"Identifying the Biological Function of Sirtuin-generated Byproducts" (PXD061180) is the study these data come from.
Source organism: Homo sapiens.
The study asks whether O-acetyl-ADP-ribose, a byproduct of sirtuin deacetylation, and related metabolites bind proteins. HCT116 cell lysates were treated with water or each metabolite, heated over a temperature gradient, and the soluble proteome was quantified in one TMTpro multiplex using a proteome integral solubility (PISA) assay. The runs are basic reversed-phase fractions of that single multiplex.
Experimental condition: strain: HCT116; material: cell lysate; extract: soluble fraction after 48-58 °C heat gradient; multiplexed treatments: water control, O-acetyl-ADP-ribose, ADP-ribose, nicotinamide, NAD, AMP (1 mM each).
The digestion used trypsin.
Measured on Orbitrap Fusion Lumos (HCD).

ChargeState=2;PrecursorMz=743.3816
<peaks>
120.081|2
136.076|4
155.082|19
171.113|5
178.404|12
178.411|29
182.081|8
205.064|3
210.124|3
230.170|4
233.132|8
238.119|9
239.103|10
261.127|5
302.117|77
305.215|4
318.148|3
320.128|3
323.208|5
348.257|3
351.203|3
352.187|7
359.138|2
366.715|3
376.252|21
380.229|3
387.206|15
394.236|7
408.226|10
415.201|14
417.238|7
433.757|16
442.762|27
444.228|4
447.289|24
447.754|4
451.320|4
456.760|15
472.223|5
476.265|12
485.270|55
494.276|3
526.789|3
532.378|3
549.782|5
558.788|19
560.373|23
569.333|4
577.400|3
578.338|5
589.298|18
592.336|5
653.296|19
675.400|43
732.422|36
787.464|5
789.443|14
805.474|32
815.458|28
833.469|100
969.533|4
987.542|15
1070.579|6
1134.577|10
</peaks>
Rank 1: [TMTpro]-AALDGTPGM[Oxidation]IGY, 99%
Modified residues: a TMTpro tag on the N-terminus and oxidation on M9
Theoretical neutral mass: 1484.7506 Da
Bonds covered: 10 of 11
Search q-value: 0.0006
Protein's organism: Homo sapiens
Observed mass: 1484.749 Da
Stretches of unproven order: P7-G8
Explained peaks: 182.081 -> y1 +Y, 239.103 -> y2 +G, 352.187 -> y3 +I, 653.296 -> y6 +PGM[Oxidation], 376.252 -> b1 +[TMTpro]-A, 447.289 -> b2 +A, 560.373 -> b3 +L, 675.400 -> b4 +D, 732.422 -> b5 +G, 833.469 -> b6 +T, 987.542 -> b8 +PG, 1134.577 -> b9 +M[Oxidation], 589.298 -> y6-CH4SO, 815.458 -> b6-H2O, 969.533 -> b8-H2O, 1070.579 -> b9-CH4SO, 348.257 -> a1, 532.378 -> a3, 805.474 -> a6, 155.082 -> int(PG), 171.113 -> int(IG), 205.064 -> int(GM[Oxidation]), 233.132 -> int(M[Oxidation]I-CO), 261.127 -> int(M[Oxidation]I), 302.117 -> int(PGM[Oxidation]), 318.148 -> int(GM[Oxidation]I), 415.201 -> int(PGM[Oxidation]I), 472.223 -> int(PGM[Oxidation]IG), 136.076 -> imm(Y), 305.215 -> tag ion